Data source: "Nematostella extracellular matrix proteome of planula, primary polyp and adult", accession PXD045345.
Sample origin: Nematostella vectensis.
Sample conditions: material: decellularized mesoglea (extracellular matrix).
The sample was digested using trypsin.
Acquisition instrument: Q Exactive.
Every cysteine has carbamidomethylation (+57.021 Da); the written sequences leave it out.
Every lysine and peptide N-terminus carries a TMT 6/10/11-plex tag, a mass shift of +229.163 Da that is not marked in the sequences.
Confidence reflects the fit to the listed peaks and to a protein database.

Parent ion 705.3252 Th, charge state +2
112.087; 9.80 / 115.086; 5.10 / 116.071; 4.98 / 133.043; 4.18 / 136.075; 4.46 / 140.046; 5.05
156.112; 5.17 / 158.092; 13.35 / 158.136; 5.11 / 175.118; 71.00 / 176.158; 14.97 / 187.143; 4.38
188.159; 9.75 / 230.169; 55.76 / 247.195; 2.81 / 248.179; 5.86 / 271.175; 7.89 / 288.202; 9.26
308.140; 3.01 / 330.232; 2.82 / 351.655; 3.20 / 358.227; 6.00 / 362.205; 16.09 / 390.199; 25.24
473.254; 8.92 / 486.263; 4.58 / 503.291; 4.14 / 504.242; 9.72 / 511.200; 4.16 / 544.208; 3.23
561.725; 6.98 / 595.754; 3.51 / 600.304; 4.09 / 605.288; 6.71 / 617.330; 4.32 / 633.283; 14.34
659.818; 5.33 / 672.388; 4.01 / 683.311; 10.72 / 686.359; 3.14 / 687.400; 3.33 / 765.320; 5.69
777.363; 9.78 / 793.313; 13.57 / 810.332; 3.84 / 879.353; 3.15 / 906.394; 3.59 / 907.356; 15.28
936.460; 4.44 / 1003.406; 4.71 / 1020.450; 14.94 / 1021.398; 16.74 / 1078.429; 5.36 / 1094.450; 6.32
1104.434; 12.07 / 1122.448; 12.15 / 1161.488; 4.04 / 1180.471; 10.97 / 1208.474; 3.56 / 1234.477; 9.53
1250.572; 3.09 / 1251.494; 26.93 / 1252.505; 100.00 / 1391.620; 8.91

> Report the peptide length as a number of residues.
Residue count: 9.

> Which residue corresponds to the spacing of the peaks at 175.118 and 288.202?
The spacing of 113.084 matches leucine or isoleucine (L/I), whose residue mass is 113.084.

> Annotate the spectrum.
m/z 175.118: y1
m/z 288.202: y2
m/z 503.291: y4
m/z 617.330: y5
m/z 777.363: y6
m/z 1020.450: y8
m/z 390.199: b1
m/z 504.242: b2
m/z 633.283: b3
m/z 793.313: b4
m/z 907.356: b5
m/z 1021.398: b6
m/z 1122.448: b7
m/z 158.092: y1-NH3
m/z 271.175: y2-NH3
m/z 486.263: y4-NH3
m/z 600.304: y5-NH3
m/z 1104.434: b7-H2O
m/z 362.205: a1
m/z 605.288: a3
m/z 765.320: a4
m/z 1094.450: a7
m/z 112.087: immonium R-NH3
m/z 133.043: immonium C(cam)
m/z 230.169: whole tag

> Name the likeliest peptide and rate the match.
#1 CNECNNTLR (confident)